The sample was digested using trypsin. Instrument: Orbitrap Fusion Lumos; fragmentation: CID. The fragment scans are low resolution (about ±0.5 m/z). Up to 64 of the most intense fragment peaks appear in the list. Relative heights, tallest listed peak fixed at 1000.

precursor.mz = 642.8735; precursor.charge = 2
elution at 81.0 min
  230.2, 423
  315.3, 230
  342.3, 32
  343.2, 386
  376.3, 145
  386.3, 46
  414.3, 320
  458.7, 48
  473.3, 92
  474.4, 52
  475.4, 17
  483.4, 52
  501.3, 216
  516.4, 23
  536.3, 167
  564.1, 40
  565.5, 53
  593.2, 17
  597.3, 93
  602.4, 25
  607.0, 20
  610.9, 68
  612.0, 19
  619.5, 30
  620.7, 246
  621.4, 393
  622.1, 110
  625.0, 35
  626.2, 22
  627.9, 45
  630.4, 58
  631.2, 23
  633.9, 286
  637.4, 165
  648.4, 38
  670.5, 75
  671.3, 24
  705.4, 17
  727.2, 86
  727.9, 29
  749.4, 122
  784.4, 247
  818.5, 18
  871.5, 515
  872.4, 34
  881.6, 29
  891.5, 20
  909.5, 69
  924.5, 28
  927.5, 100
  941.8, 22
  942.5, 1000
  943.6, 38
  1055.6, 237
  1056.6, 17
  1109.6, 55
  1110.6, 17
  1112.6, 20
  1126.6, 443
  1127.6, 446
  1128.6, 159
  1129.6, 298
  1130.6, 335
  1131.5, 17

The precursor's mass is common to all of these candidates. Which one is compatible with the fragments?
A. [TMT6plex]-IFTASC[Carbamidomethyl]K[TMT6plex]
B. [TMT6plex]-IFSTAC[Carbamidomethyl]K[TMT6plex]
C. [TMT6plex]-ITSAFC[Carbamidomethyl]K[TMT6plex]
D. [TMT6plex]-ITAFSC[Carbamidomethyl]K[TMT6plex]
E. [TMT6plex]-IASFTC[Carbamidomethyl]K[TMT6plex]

[TMT6plex]-IASFTC[Carbamidomethyl]K[TMT6plex], candidate E. b and y ions matched: 6 for A, 7 for B, 7 for C, 6 for D and 12 for E.

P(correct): 0.99
Peak labels: {"y6": 942.5, "y5": 871.5, "b1": 343.2, "b2": 414.3, "p-H2O++": 633.9, "y4": 784.4, "a1": 315.3, "b3": 501.3, "y2": 536.3, "y3": 637.4, "y1": 376.3, "b5": 749.4, "a3": 473.3, "b6": 909.5, "b4-H2O": 630.4, "b3-H2O": 483.4, "a2": 386.3, "y6 isotope": 943.6, "b4": 648.4, "y5 isotope": 872.4, "y3-H2O": 619.5, "a6": 881.6, "y6-H2O": 924.5, "b4-H2O isotope": 631.2, "b6-H2O": 891.5}